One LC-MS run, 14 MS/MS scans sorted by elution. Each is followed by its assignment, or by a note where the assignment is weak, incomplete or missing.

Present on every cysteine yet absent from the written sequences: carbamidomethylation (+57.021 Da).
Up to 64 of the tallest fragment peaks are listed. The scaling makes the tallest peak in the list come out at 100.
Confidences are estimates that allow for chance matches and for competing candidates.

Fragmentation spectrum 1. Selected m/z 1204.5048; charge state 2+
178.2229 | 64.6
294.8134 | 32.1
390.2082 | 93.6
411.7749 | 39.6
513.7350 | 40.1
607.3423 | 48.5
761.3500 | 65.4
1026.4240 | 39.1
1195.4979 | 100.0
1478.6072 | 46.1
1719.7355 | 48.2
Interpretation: ENEDGKEKEEENTDANADAGSR
ID confidence: 60%
Peak assignments:
  1195.4979 precursor-H2O^2+
  390.2082 y4
  761.3500 y8
  1478.6072 y14

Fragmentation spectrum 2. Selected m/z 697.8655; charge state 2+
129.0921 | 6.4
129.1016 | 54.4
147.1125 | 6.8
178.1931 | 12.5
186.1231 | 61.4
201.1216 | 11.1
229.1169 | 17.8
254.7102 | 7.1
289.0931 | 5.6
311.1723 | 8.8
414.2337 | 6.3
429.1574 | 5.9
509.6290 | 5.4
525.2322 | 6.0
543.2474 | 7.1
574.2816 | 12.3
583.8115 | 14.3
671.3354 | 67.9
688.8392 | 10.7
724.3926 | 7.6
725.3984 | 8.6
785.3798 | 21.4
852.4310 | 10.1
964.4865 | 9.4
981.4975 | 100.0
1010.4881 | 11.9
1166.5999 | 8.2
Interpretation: VEGKPVNPPESNK
ID confidence: 99%
Elemental formula: C60H99N17O21
Calculated mass: 1393.7201 Da
Precursor mass error: -2.6 ppm
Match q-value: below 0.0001
Protein match: Trafficking protein particle complex subunit 9 (TRAPPC9, Q96Q05)
Protein positions: 832-844
Protein's organism: Homo sapiens
Peak assignments:
  981.4975 y9
  671.3354 y6
  186.1231 int(GK)
  129.1016 y1-H2O
  785.3798 y7
  229.1169 b2
  583.8115 y11^2+
  574.2816 y5
  201.1216 a2
  311.1723 int(PVN)
  1166.5999 y11
  724.3926 b7
  147.1125 y1
  414.2337 b4
  525.2322 int(PPESN)

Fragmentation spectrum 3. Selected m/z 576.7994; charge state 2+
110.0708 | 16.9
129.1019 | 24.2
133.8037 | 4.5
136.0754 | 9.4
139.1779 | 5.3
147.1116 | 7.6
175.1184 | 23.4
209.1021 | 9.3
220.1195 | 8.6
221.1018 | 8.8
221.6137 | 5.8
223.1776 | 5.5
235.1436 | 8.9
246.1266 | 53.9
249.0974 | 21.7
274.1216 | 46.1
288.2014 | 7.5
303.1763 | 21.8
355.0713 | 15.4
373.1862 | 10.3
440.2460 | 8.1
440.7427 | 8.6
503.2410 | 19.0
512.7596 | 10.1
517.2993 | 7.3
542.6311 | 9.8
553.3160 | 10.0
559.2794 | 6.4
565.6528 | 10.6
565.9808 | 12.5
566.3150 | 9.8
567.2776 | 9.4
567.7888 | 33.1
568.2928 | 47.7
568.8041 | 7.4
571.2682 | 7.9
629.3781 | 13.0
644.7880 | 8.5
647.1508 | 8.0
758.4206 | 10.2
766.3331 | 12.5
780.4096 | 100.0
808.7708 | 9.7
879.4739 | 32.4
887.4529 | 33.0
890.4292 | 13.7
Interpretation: CIVPNHEKR
ID confidence: 85%
Elemental formula: C48H81N17O14S
Calculated mass: 1151.5870 Da
Precursor mass error: -2.4 ppm
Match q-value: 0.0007
Protein match: Myosin-14 (MYH14, Q7Z406)
Protein positions: 695-703
Protein's organism: Homo sapiens
Peak assignments:
  780.4096 y6
  246.1266 a2
  568.2928 precursor-NH3^2+
  274.1216 b2
  567.7888 precursor-H2O^2+
  879.4739 y7
  175.1184 y1
  110.0708 imm(H)
  373.1862 b3
  440.2460 y7^2+

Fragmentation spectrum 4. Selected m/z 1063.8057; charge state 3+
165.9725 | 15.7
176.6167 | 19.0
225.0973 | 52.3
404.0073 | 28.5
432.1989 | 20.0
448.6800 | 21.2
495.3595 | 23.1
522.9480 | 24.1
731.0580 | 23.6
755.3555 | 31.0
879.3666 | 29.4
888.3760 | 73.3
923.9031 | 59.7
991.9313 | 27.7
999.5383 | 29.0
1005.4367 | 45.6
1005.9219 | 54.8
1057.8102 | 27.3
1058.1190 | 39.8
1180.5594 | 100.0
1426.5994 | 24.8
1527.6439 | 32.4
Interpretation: HSLEGHLRDENNEEDAYPDNVHAAAEEK
ID confidence: 60%
Peak assignments:
  1180.5594 y11
  888.3760 b15^2+
  923.9031 b16^2+
  225.0973 b2
  1005.4367 b17^2+
  1058.1190 precursor-NH3^3+
  755.3555 y7
  879.3666 b15-H2O^2+
  1057.8102 precursor-H2O^3+
  1426.5994 y25^2+

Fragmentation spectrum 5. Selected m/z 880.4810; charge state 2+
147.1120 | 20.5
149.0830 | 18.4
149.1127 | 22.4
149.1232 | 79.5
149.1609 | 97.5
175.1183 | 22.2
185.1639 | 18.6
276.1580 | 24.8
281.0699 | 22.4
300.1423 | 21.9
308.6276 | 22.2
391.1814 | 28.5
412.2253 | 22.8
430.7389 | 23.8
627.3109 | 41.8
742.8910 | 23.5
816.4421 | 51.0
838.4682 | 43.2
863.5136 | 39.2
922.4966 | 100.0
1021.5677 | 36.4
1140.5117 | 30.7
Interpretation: VLDGPEKVPVVHVDEK
ID confidence: 90%
Elemental formula: C79H130N20O25
Calculated mass: 1758.9516 Da
Precursor mass error: -2.4 ppm
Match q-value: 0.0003
Protein match: Nuclear pore membrane glycoprotein 210 (NUP210, Q8TEM1)
Protein positions: 1322-1337
Protein's organism: Homo sapiens
Peak assignments:
  922.4966 y8
  838.4682 b8
  627.3109 y5
  1021.5677 y9
  391.1814 y3
  276.1580 y2
  147.1120 y1
  185.1639 a2

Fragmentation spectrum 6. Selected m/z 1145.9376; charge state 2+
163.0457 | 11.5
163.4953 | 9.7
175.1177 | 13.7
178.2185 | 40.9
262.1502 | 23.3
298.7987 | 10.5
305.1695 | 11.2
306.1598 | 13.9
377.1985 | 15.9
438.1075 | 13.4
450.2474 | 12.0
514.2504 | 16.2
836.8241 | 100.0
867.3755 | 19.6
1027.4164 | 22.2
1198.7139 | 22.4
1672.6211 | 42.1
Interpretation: [+42.0106]-AEGGFDPCECVCSHEHAMR
ID confidence: 90%
Elemental formula: C91H135N29O33S4
Calculated mass: 2289.8660 Da
Precursor mass error: -2.3 ppm
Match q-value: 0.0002
Protein match: Small integral membrane protein 14 (SMIM14, Q96QK8)
Protein positions: 2-20
Protein's organism: Homo sapiens
Peak assignments:
  836.8241 y13^2+
  1672.6211 y13
  1027.4164 y8
  867.3755 y7
  514.2504 y4
  377.1985 y3
  306.1598 y2
  175.1177 y1

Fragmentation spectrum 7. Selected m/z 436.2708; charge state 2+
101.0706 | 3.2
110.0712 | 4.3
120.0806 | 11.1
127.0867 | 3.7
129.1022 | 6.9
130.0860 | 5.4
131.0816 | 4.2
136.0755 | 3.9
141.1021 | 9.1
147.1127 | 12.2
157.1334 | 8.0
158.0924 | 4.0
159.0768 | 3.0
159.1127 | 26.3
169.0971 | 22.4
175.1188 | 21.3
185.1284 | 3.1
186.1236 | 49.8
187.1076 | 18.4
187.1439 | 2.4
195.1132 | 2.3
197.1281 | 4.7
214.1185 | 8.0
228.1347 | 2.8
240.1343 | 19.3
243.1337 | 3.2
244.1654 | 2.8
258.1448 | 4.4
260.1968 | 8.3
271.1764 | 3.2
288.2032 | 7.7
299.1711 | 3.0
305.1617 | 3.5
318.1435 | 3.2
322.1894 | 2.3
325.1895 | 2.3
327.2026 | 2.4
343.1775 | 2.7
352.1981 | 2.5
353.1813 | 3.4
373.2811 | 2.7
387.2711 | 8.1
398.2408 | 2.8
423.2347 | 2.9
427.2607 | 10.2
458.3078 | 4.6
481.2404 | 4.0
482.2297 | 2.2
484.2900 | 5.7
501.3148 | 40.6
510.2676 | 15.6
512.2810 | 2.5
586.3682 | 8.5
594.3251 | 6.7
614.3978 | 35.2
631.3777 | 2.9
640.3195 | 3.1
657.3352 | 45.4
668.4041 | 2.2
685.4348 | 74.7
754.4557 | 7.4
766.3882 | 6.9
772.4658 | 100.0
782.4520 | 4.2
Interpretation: VSALNVLR
ID confidence: 99%
Elemental formula: C38H70N12O11
Calculated mass: 870.5287 Da
Precursor mass error: -1.9 ppm
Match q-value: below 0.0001
Protein match: Electrogenic aspartate/glutamate antiporter SLC25A12, mitochondrial (SLC25A12, O75746)
Protein positions: 466-473
Protein's organism: Homo sapiens
Peak assignments:
  772.4658 y7
  685.4348 y6
  186.1236 int(NV-CO)
  501.3148 y4
  614.3978 y5
  159.1127 a2
  169.0971 b2-H2O
  175.1188 y1
  240.1343 b3-H2O
  187.1076 b2
  387.2711 y3
  157.1334 int(AL-CO)
  214.1185 int(NV)
  288.2032 y2
  754.4557 y7-H2O
  484.2900 y4-NH3
  258.1448 b3
  131.0816 int(SA-CO)
  158.0924 y1-NH3
  271.1764 y2-NH3
  185.1284 int(AL)
  299.1711 int(ALN)
  159.0768 int(SA)
  228.1347 int(LN)
  398.2408 int(ALNV)
  327.2026 int(LNV)
  668.4041 y6-NH3

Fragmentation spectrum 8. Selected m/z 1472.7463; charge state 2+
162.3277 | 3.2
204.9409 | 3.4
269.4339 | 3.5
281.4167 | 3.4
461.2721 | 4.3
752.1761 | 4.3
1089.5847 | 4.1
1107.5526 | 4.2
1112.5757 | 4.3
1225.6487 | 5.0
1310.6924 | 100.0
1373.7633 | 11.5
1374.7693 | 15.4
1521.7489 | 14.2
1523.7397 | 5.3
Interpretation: VTVVGPPM[+15.9949]AKQWLLLMFHCVGSQDSK
ID confidence: 40%
Also possible: VTVVGPPMAKQWLLLM[+15.9949]FHCVGSQDSK - 15%
Peak assignments (best match):
  1310.6924 b12
  1521.7489 y13
  1225.6487 b22-H2O^2+

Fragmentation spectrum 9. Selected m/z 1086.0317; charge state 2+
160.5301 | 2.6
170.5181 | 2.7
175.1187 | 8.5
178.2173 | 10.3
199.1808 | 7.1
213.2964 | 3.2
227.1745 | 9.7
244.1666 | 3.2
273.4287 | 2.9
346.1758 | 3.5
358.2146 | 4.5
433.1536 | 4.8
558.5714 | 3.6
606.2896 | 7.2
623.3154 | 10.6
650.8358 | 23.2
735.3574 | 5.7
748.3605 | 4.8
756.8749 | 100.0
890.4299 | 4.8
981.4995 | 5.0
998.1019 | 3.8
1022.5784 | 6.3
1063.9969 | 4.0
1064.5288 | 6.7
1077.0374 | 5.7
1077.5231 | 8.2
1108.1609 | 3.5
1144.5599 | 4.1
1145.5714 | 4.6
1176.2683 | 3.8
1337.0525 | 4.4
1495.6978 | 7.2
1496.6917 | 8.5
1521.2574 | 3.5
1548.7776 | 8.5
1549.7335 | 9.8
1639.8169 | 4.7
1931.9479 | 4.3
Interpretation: LIMWDPDRYGTTVPYTSR
ID confidence: 90%
Elemental formula: C98H147N25O29S
Calculated mass: 2170.0517 Da
Precursor mass error: -1.3 ppm
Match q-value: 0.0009
Protein match: MAGUK p55 subfamily member 2 (MPP2, Q14168)
Protein positions: 394-411
Protein's organism: Homo sapiens
Peak assignments:
  756.8749 y13^2+
  650.8358 y11^2+
  623.3154 y5
  227.1745 b2
  175.1187 y1
  1077.5231 precursor-NH3^2+
  606.2896 y5-NH3
  199.1808 a2
  1077.0374 precursor-H2O^2+
  981.4995 y9
  748.3605 y13-NH3^2+
  433.1536 int(MWD)
  1145.5714 y10 13C
  358.2146 b3
  1144.5599 y10
  346.1758 y3-NH3

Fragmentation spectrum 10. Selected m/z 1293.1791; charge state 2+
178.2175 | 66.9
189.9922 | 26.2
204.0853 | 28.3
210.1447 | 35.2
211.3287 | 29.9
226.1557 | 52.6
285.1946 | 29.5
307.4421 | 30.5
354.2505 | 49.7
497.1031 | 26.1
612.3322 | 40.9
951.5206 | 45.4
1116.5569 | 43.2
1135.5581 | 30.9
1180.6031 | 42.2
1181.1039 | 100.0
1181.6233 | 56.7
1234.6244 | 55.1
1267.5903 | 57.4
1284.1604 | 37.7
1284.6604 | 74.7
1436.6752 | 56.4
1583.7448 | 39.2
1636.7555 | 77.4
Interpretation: KPKPNPNLLFSDVYQEMPAQLR
ID confidence: 85%
Elemental formula: C117H185N31O33S
Calculated mass: 2584.3472 Da
Precursor mass error: -1.4 ppm
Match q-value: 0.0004
Protein match: 2-oxoisovalerate dehydrogenase subunit alpha, mitochondrial (BCKDHA, P12694)
Protein positions: 400-421
Protein's organism: Homo sapiens
Peak assignments:
  1181.1039 y20^2+ 13C
  1284.6604 precursor-NH3^2+
  1436.6752 y12
  1234.6244 y10
  226.1557 b2
  354.2505 b3
  1116.5569 y19^2+
  1180.6031 y20^2+
  1583.7448 y13
  1284.1604 precursor-H2O^2+
  1135.5581 y9

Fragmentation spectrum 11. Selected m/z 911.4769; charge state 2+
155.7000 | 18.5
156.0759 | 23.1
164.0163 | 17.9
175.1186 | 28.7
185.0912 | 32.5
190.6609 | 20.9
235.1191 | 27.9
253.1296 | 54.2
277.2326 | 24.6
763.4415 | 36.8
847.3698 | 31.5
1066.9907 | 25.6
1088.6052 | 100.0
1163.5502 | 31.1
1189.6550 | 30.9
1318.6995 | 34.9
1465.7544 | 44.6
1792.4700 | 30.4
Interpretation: NNKFETPLDLAALYGR
ID confidence: 90%
Elemental formula: C82H128N22O25
Calculated mass: 1820.9421 Da
Precursor mass error: -1.6 ppm
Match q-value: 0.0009
Protein match: Ankyrin repeat and SAM domain-containing protein 1A (ANKS1A, Q92625)
Protein positions: 179-194
Protein's organism: Homo sapiens
Peak assignments:
  1088.6052 y10
  1465.7544 y13
  763.4415 y7
  1318.6995 y12
  1189.6550 y11
  175.1186 y1

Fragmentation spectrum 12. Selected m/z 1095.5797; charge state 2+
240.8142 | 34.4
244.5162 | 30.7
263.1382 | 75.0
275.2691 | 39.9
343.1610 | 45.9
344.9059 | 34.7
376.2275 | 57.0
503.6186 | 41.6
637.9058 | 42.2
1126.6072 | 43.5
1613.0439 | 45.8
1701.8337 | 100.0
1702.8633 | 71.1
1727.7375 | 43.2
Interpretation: YVIIPTTFEPGHTGEFLLR
ID confidence: 60%
Peak assignments:
  1701.8337 y15
  263.1382 b2
  376.2275 b3
  1126.6072 y10

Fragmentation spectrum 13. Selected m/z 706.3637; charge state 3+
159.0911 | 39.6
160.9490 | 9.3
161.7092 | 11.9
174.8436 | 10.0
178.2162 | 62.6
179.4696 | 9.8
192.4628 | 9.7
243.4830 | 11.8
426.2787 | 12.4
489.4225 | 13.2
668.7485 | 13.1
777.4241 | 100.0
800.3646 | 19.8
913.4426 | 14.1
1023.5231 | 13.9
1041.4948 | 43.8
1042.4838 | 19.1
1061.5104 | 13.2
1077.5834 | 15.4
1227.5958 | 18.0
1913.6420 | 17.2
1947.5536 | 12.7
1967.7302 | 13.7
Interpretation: HSDYPLSLQWLPGTAYLR
ID confidence: 90%
Elemental formula: C99H145N25O27
Calculated mass: 2116.0742 Da
Precursor mass error: -2.3 ppm
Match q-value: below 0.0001
Protein match: GDP-fucose protein O-fucosyltransferase 4 (FUT11, Q495W5)
Protein positions: 174-191
Protein's organism: Homo sapiens
Peak assignments:
  777.4241 y7
  1041.4948 b9
  159.0911 imm(W)
  800.3646 b7
  1227.5958 b10
  913.4426 b8

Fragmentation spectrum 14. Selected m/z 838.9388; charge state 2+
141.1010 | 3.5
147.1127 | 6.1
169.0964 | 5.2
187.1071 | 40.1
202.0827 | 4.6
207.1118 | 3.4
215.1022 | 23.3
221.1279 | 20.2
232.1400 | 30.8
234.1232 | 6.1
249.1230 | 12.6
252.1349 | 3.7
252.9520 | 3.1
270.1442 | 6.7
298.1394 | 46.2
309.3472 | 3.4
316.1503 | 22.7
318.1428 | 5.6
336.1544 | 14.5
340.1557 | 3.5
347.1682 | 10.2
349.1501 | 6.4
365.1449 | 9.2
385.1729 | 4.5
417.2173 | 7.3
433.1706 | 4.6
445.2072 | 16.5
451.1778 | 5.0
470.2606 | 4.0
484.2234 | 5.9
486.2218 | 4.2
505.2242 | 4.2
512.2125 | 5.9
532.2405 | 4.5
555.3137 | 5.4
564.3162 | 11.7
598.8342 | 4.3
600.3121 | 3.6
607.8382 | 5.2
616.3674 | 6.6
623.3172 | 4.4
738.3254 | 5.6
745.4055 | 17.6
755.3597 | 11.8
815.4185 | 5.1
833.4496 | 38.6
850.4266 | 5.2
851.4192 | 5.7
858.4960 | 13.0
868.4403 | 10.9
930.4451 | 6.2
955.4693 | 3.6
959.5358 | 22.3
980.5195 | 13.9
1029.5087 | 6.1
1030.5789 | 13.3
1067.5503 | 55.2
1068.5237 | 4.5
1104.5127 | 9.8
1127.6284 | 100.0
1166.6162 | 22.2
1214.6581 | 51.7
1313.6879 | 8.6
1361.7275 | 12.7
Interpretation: DVTFSPATIENELIK
ID confidence: 99%
Elemental formula: C75H121N17O26
Calculated mass: 1675.8669 Da
Precursor mass error: -2.3 ppm
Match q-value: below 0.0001
Protein match: Mesencephalic astrocyte-derived neurotrophic factor (MANF, P55145)
Protein positions: 48-62
Protein's organism: Homo sapiens
Peak assignments:
  1127.6284 y10
  1214.6581 y11
  298.1394 b3-H2O
  187.1071 a2
  215.1022 b2
  316.1503 b3
  959.5358 y8
  221.1279 int(TF-CO)
  745.4055 y6
  445.2072 b4-H2O
  336.1544 int(TFS)
  1030.5789 y9
  858.4960 y7
  1361.7275 y12
  249.1230 int(TF)
  564.3162 y10^2+
  270.1442 int(PAT)
  616.3674 y5
  147.1127 y1
  318.1428 int(TFS-H2O)
  555.3137 y10-H2O^2+
  607.8382 y11^2+
  169.0964 int(PA)
  532.2405 b5-H2O
  598.8342 y11-H2O^2+
  486.2218 int(IENE)
  470.2606 int(NELI)
  252.1349 int(PAT-H2O)
  141.1010 int(PA-CO)

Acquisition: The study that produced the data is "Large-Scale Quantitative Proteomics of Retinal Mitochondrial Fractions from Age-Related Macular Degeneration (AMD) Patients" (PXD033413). The specimen is from Homo sapiens. Sample details: material: retinal pigment epithelium, organelle-enriched fraction; clinical group: no AMD (Minnesota Grading System stage 1). Peptides were produced with trypsin as the protease. The mass spectrometer was Orbitrap Fusion Lumos.